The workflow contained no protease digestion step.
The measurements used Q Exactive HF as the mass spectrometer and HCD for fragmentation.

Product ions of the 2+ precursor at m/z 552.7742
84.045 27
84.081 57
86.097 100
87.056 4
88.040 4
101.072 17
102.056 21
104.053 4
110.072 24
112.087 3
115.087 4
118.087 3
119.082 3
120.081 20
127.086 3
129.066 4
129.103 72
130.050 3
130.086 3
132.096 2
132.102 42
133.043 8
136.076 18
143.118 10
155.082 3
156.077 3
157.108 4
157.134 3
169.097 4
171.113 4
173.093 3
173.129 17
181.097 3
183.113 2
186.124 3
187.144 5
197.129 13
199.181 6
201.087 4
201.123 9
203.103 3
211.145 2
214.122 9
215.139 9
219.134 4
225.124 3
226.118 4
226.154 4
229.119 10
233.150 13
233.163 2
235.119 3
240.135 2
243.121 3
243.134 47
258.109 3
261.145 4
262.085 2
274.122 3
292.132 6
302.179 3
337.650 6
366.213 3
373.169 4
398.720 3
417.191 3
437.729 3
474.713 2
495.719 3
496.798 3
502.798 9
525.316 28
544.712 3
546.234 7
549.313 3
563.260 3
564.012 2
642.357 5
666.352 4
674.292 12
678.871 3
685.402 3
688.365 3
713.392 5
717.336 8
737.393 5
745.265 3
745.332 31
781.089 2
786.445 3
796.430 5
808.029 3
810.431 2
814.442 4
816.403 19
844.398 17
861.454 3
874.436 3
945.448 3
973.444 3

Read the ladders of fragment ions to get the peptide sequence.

The precursor at m/z 552.7742, charge 2+, has a neutral mass of 1103.534 Da.

b ladder, read from the N-terminal end, beginning with a proton (1.007):
b? 417.191: +416.184 = an unassigned stretch
b? 546.234: +129.043 = E
b? 674.292: +128.058 = Q
b? 745.332: +71.040 = A
b? 844.398: +99.066 = V
b? 973.444: +129.046 = E
Going from the last b ion to the whole peptide (MH+ minus water): 113.09 = L/I

What the steps support is [416.184 Da]EQAVEL; they leave the rest open. Any L could be I.

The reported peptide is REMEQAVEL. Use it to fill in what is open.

REM weighs 416.184, for the gap of 416.184.
The whole peptide comes to 1103.528 Da, against 1103.534 measured.

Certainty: 0.99
Fragment assignments: 84.045 is immonium E-H2O, 86.097 is immonium L/I, 101.072 is immonium Q, 102.056 is immonium E, 104.053 is immonium M, 112.087 is immonium R-NH3, 132.102 is y1, 243.134 is y2-H2O, 261.145 is y2, 337.650 is b5++, 373.169 is b6++, 417.191 is b3, 546.234 is b4, 674.292 is b5, 717.336 is a6, 745.332 is b6, 816.403 is a7, 844.398 is b7, 945.448 is a8, 973.444 is b8